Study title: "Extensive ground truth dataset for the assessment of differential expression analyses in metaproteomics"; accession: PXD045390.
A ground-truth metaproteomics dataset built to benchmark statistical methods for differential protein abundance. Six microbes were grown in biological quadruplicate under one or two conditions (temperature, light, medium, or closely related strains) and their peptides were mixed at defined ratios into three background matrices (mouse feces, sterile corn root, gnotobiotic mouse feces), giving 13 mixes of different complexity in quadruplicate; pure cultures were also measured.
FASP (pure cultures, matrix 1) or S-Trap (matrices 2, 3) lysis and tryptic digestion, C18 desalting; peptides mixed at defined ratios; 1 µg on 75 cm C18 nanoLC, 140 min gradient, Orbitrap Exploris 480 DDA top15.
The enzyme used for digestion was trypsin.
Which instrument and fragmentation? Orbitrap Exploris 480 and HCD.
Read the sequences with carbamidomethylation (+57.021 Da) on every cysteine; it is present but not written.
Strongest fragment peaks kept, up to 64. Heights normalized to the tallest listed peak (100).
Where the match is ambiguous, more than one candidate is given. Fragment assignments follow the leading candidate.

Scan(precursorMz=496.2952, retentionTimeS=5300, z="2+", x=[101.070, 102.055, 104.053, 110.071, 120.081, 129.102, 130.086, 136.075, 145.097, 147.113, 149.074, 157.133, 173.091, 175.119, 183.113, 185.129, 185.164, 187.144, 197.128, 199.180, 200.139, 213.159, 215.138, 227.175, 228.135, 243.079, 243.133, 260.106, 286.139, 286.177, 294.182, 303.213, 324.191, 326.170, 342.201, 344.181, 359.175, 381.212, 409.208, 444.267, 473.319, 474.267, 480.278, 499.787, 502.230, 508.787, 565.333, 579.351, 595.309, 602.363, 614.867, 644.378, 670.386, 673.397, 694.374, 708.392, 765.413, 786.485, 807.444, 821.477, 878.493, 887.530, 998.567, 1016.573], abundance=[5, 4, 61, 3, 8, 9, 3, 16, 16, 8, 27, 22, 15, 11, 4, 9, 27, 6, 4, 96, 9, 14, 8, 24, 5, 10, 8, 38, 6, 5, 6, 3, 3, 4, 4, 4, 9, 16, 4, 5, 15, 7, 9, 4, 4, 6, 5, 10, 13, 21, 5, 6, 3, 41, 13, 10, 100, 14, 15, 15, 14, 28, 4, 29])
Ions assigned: [(147.11, "y1 +K"), (294.18, "y2 +F"), (381.21, "y3 +S"), (480.28, "y4 +V"), (579.35, "y5 +V"), (694.37, "y6 +D"), (765.41, "y7 +A"), (878.49, "y8 +I"), (227.18, "b2 +LI"), (129.10, "y1-H2O"), (130.09, "y1-NH3"), (199.18, "a2"), (286.14, "int ADV"), (286.18, "int VVS"), (120.08, "immonium F")]
Top hit: LIADVVSFK 0.80; or LLADVVSFK 0.20
Neutral mass: 990.576 Da
Likely also present: MQVIETLAEGLKR, 3+, precursor 496.61. Ions: y1 175.12, b2 260.11, y2 303.21, b3 359.18, y4 473.32, y5 602.36, y6 673.40, y7 786.49, y8 887.53, y9 1016.57